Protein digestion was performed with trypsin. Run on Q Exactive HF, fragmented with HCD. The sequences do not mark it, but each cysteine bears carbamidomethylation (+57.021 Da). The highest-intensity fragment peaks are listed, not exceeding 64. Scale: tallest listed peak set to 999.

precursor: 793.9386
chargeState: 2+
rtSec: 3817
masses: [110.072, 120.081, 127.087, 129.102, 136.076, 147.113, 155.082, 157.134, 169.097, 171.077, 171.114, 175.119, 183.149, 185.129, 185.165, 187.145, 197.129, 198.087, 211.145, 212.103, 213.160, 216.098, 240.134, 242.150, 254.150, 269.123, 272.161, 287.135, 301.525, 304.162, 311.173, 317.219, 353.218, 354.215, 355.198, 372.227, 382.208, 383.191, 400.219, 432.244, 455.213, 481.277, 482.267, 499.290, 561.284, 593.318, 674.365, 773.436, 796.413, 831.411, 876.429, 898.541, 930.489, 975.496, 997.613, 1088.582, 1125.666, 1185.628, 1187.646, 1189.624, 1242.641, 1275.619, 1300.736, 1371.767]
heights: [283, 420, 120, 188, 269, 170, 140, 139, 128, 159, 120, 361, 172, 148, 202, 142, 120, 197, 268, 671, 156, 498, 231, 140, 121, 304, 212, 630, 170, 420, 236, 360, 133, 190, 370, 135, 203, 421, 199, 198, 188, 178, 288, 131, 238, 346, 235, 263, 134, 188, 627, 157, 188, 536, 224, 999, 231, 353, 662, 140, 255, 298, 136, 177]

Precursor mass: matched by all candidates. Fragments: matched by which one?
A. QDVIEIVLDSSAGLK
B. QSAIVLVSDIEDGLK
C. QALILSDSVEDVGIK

B.

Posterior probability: 99%
Fragment matches: 129.10: y1-H2O; 147.11: y1; 157.13: int AI-CO; 171.11: int GL; 185.13: int AI; 185.17: int IV-CO; 198.09: b2-H2O; 213.16: int IV; 216.10: b2; 254.15: int SAI-H2O; 269.12: b3-H2O; 272.16: int SAI; 287.14: b3; 317.22: y3; 372.23: a4; 382.21: b4-H2O; 383.19: b4-NH3; 400.22: b4; 432.24: y4; 481.28: b5-H2O; 482.27: b5-NH3; 499.29: b5; 561.28: y5; 674.37: y6; 876.43: y8; 975.50: y9; 1088.58: y10; 1187.65: y11; 1300.74: y12; 1371.77: y13